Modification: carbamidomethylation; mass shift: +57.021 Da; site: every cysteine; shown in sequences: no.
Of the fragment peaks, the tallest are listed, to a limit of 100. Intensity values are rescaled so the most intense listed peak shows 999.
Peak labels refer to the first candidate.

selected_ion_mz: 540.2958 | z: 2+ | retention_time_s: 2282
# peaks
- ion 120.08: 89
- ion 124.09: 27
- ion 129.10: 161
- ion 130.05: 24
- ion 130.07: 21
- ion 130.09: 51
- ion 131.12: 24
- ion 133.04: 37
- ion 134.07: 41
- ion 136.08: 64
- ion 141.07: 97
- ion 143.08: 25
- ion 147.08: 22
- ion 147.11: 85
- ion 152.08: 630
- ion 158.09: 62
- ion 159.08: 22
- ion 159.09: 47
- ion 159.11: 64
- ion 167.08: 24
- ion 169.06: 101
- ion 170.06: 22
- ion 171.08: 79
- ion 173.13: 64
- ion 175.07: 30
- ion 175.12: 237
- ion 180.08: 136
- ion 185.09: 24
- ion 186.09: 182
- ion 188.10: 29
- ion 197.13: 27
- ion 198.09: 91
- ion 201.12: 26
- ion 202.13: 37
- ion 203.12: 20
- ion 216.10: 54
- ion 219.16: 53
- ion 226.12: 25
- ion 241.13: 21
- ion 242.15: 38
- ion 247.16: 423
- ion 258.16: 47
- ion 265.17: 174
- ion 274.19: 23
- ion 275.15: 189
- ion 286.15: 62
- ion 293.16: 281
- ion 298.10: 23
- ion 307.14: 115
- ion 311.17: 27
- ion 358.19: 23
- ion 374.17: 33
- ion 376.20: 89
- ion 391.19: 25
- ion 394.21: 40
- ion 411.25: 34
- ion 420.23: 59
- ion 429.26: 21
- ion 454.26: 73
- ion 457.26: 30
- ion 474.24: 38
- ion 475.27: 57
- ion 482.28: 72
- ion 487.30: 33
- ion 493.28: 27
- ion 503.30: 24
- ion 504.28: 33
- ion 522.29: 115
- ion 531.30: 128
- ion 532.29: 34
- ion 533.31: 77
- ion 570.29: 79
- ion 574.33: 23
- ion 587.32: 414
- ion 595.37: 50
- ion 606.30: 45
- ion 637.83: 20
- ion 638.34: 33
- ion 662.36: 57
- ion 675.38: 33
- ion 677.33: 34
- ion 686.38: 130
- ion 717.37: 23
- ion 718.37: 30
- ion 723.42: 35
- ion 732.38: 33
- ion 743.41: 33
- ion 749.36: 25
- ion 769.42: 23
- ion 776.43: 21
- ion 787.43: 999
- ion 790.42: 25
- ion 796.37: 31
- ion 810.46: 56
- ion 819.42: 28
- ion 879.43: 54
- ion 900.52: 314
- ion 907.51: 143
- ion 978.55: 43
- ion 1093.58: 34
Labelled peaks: 175.12 [y1 +R]; 391.19 [y3 +SE]; 587.32 [y5 +PV]; 686.38 [y6 +V]; 787.43 [y7 +T]; 900.52 [y8 +L]; 180.08 [b1 +[Acetyl]-H]; 293.16 [b2 +L]; 394.21 [b3 +T]; 493.28 [b4 +V]; 776.43 [b7 +PVS]; 158.09 [y1-NH3]; 286.15 [y2-H2O]; 374.17 [y3-NH3]; 570.29 [y5-NH3]; 769.42 [y7-H2O]; 275.15 [b2-H2O]; 376.20 [b3-H2O]; 475.27 [b4-H2O]; 152.08 [a1]; 265.17 [a2]; 531.30 [prec-H2O 2+]; 173.13 [internal TV-CO]; 197.13 [internal VP]; 201.12 [internal TV]
Rank 1: [Acetyl]-HLTVPVSER
Confidence: probable, 85%
Elemental formula: C47H78N14O15; Cleavages seen: 7 of 8; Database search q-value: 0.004

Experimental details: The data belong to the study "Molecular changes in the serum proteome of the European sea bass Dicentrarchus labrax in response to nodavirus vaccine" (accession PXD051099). The sample comes from Dicentrarchus labrax. Conditions of this sample: material: blood serum. Enzyme used for proteolysis: trypsin. Measurements were performed with Orbitrap Exploris 480 as the instrument.